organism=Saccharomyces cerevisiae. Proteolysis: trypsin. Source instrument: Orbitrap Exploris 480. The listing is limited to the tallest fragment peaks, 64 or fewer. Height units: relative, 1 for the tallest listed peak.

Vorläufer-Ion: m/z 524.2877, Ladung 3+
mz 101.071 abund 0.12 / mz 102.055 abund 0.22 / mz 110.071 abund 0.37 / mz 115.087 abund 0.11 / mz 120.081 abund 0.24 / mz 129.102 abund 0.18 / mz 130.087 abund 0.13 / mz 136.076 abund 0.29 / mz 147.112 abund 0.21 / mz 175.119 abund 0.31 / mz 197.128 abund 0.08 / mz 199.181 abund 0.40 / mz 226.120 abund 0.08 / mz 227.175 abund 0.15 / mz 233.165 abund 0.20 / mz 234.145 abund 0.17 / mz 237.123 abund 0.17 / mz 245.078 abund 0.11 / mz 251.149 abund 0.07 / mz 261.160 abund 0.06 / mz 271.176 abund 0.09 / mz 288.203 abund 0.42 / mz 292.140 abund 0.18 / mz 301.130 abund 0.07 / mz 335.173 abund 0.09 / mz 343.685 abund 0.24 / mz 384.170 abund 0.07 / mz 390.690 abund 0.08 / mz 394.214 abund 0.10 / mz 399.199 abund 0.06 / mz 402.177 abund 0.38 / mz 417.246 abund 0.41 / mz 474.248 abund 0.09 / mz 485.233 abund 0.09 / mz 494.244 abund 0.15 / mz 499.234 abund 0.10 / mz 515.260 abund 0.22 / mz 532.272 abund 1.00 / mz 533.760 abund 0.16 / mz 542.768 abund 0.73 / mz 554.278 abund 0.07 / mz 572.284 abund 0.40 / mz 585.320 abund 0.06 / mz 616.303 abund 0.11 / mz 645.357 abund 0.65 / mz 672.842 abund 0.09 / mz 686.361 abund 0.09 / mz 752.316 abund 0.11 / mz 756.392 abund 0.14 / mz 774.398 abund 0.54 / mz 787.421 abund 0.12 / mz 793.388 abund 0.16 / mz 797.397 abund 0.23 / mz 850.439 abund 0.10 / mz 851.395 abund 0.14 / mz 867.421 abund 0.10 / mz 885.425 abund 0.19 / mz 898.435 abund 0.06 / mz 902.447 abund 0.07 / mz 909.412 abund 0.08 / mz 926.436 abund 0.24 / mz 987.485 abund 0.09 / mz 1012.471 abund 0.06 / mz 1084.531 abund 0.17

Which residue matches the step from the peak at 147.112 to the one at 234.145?
Difference 87.033, in line with serine (S) (residue mass 87.032).

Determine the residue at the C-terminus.
K, lysine.

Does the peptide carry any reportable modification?
Affirmative: carbamidomethylation on H6.

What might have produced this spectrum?
  IILFPH[+57.0215]TTEEVSK | very likely, 90%

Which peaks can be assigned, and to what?
147.112 -> y1, 234.145 -> y2, 793.388 -> y7, 987.485 -> y8, 494.244 -> y8^2, 1084.531 -> y9, 542.768 -> y9^2, 616.303 -> y10^2, 672.842 -> y11^2, 227.175 -> b2, 129.102 -> y1-H2O, 130.087 -> y1-NH3, 485.233 -> y8-H2O^2, 533.760 -> y9-H2O^2, 199.181 -> a2, 102.055 -> E immonium, 110.071 -> H immonium, 120.081 -> F immonium

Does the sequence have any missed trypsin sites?
No, none.

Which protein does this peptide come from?
D-lactate dehydrogenase [cytochrome] 1, mitochondrial (DLD1, P32891), residues 153 to 165.

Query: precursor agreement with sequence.
Using the theoretical m/z of 524.2874, one obtains an error of +0.6 ppm.